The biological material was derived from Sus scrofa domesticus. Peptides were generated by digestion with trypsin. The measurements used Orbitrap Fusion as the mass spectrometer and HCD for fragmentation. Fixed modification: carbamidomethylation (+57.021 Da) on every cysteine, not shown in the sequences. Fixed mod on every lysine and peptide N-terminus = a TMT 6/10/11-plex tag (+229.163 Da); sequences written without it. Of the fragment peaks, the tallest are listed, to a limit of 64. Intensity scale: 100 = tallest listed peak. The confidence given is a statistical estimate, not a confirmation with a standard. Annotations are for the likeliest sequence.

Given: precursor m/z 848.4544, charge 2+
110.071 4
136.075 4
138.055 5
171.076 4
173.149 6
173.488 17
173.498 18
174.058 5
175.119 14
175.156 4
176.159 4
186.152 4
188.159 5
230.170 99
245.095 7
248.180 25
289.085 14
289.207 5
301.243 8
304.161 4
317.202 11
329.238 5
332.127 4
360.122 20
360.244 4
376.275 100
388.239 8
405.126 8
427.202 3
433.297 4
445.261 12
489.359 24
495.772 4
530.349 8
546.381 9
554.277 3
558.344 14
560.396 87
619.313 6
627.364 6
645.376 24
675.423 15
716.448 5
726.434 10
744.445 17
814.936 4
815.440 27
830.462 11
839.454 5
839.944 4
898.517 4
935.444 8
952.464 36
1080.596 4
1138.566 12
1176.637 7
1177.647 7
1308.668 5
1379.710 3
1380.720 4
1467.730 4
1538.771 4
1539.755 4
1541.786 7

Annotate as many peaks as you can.
175.119 [y1], 952.464 [y10], 1138.566 [y12], 1308.668 [y14], 1379.710 [y15], 317.202 [b1], 388.239 [b2], 445.261 [b3], 558.344 [b4], 645.376 [b5], 744.445 [b6], 898.517 [b8], 935.444 [y10-17], 627.364 [b5-18], 726.434 [b6-18], 289.207 [a1], 360.244 [a2], 530.349 [a4], 716.448 [a6], 839.454 [p-18^2], 839.944 [p-17^2], 230.170 [whole tag], 1380.720 [y15 M+1]

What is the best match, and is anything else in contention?
SAGISVPGPMGPSGPR (very high)

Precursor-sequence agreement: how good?
The m/z should be 848.4561 in theory, so the error is -2.0 ppm.

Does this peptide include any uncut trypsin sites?
No missed cleavages.

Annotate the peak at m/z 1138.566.
The peak at m/z 1138.566 comes from y12, that is, the last 12 residues (SVPGPMGPSGPR), charge 1+.

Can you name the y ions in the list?
y1, y10, y12, y14 and y15.